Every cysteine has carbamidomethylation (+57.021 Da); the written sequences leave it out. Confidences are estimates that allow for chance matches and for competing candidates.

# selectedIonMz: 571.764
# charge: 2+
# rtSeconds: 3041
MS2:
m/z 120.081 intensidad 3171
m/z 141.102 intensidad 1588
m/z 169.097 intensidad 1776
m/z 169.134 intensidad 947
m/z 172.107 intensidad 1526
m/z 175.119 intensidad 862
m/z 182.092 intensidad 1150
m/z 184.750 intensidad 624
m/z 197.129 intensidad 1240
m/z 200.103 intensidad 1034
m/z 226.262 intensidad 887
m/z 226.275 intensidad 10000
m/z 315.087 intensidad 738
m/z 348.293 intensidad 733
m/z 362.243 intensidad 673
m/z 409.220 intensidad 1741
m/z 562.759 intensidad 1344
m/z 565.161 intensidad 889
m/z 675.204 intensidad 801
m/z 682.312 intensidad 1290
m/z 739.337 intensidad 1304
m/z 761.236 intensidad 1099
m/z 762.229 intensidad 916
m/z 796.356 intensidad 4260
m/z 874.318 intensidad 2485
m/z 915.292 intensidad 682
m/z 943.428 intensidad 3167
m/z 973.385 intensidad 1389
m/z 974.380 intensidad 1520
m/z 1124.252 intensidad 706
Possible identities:
  QAFGGSADFSR | 0.99
Molecular formula: C49H71N15O17; Calculated mass: 1141.5152 Da; Protein: Serpin domain-containing protein (CHLRE_16g679550v5, A0A2K3CV60); Organism: Chlamydomonas reinhardtii; Observed mass: 1141.513 Da
Peak identities:
ion	m/z
y1 +R	175.119
y3 +FS	409.220
y6 +SAD	682.312
y7 +G	739.337
y8 +G	796.356
y9 +F	943.428
b2 +QA	200.103
b2-H2O	182.092
a2	172.107
parent-H2O^2+	562.759
immonium F	120.081

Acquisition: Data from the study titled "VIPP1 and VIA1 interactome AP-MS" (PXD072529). Species in the dataset: Synechocystis sp. PCC 6803 and Chlamydomonas reinhardtii. The study identifies interaction partners of the chloroplast protein VIA1 and the thylakoid remodelling factor VIPP1, using FLAG and anti-VIPP1 co-immunoprecipitation with mass spectrometry in Chlamydomonas reinhardtii under standard and high light, in wild type and via1 backgrounds, with bead-only or untagged controls. A FLAG IP of a tagged VIA1 ortholog in Synechocystis sp. PCC 6803 tests conservation. Sample conditions: extract: co-immunoprecipitation eluate, in-gel trypsin digest. Proteins were proteolysed with trypsin. Dissociation method: HCD.